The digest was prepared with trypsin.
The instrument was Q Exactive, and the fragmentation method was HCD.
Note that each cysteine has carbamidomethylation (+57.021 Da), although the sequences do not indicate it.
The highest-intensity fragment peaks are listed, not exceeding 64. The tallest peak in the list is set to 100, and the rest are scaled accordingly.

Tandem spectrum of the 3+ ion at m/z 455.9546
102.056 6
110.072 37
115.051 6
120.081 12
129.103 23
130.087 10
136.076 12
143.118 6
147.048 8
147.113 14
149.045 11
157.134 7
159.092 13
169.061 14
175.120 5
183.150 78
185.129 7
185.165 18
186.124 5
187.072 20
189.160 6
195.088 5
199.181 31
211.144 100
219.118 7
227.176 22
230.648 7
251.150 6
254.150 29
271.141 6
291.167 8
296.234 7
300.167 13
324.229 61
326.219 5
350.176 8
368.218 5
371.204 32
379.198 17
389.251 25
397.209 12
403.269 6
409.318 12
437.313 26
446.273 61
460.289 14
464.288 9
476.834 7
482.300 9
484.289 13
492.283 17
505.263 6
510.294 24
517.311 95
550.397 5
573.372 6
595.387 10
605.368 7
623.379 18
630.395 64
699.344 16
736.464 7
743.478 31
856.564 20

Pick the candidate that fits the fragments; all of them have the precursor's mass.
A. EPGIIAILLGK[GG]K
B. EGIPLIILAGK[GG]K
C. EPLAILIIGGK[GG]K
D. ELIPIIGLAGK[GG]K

B fits best. Totals of matched b and y ions: 6 for A, 12 for B, 3 for C and 6 for D.

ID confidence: 0.99
Peak identities: 147.113 y1; 389.251 y2; 446.273 y3; 517.311 y4; 630.395 y5; 743.478 y6; 856.564 y7; 187.072 b2; 397.209 b4; 510.294 b5; 623.379 b6; 736.464 b7; 129.103 y1-H2O; 130.087 y1-NH3; 169.061 b2-H2O; 379.198 b4-H2O; 492.283 b5-H2O; 605.368 b6-H2O; 102.056 a1; 482.300 a5; 595.387 a6; 324.229 int IPL; 371.204 int AGK[GG]; 437.313 int IPLI; 484.289 int LAGK[GG]; 550.397 int PLIIL